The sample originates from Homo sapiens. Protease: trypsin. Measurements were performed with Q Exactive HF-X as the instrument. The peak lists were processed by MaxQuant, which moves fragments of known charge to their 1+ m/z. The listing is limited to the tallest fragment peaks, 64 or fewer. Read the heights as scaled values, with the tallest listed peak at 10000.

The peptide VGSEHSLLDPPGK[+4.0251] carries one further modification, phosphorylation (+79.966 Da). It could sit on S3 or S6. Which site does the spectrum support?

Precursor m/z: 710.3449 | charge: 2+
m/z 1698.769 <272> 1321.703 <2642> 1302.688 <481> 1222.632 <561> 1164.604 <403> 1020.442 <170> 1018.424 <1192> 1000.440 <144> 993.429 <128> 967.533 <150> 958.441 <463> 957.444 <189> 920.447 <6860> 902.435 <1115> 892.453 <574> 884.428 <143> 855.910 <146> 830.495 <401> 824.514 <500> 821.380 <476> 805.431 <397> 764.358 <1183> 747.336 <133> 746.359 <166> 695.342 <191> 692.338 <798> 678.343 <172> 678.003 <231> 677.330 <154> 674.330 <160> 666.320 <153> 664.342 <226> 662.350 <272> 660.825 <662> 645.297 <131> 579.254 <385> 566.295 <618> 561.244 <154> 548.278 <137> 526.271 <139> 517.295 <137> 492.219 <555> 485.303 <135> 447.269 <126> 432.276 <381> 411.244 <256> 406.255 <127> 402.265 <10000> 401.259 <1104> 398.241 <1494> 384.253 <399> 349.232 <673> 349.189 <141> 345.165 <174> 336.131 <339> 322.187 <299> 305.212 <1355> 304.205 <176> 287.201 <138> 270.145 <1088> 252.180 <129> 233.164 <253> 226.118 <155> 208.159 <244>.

Looking at y8 at 830.495 and y9 at 967.533, the match is with S3, not with S6. The position is S3, as in VGS[+79.9663]EHSLLDPPGK[+4.0251].

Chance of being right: 98%
Fragment assignments:
208.16 y2
226.12 b3-H3PO4
287.20 y3-H2O
305.21 y3
384.25 y4-H2O
402.27 y4
492.22 b5-H3PO4
517.30 y5
579.25 b6-H3PO4
692.34 b7-H3PO4
805.43 b8-H3PO4
830.50 y8
920.45 b9-H3PO4
967.53 y9
1018.42 b9
1222.63 y12-H3PO4